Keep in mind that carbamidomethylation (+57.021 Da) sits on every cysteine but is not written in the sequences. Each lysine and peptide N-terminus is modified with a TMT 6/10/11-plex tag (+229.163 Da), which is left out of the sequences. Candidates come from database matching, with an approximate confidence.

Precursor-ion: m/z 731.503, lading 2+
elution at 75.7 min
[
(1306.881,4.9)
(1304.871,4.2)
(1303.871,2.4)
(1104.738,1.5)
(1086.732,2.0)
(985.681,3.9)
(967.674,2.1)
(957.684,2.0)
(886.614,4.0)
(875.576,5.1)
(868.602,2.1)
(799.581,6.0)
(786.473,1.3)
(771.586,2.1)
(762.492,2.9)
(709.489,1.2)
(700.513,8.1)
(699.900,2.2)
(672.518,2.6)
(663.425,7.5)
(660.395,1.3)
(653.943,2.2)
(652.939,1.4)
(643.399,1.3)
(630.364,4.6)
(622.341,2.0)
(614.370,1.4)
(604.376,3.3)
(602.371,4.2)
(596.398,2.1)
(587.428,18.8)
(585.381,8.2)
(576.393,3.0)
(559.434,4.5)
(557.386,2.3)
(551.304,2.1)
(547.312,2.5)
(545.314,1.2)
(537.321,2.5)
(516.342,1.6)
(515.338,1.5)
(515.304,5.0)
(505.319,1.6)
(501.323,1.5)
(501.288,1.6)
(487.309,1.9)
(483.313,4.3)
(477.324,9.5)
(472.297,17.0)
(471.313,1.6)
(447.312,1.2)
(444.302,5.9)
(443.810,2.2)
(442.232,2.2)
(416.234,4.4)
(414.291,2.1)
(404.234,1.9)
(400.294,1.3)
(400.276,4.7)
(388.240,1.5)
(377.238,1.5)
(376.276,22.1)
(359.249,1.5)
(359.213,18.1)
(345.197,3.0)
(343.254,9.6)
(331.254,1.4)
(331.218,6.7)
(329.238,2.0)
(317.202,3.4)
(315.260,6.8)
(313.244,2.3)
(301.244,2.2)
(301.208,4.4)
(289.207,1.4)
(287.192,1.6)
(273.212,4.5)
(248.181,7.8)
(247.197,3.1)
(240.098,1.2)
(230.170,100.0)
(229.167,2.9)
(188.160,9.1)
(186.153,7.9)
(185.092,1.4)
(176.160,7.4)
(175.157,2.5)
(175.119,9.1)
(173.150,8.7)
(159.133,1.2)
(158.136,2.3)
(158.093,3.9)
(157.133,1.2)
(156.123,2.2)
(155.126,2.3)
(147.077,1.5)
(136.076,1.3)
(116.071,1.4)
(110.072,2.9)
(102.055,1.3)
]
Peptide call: KLVSVTK [99%]
Mods: only the fixed ones | Calculated mass: 1460.9899 Da | Bonds covered: 6 of 6 | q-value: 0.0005 | Measured neutral mass: 1460.991 Da | Order not fixed by the main ion series: none
Fragment ions: 376.276 -> y1; 477.324 -> y2; 576.393 -> y3; 663.425 -> y4; 762.492 -> y5; 875.576 -> y6; 587.428 -> b1; 700.513 -> b2; 799.581 -> b3; 886.614 -> b4; 443.810 -> b4^2+; 985.681 -> b5; 1086.732 -> b6; 359.249 -> y1-NH3; 868.602 -> b4-H2O; 967.674 -> b5-H2O; 559.434 -> a1; 672.518 -> a2; 771.586 -> a3; 957.684 -> a5; 230.170 -> intact tag

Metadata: Organism of origin: Emiliania huxleyi. Quantitative TMT proteomics of whole-cell Emiliania huxleyi proteome over a 24 hour light/dark cycle, and comparing calcifying C-cells with non-calcifying N-cells. The design samples time points across the diel cycle. The digestion used trypsin. The instrument in this experiment was Q Exactive HF; ions were fragmented by HCD.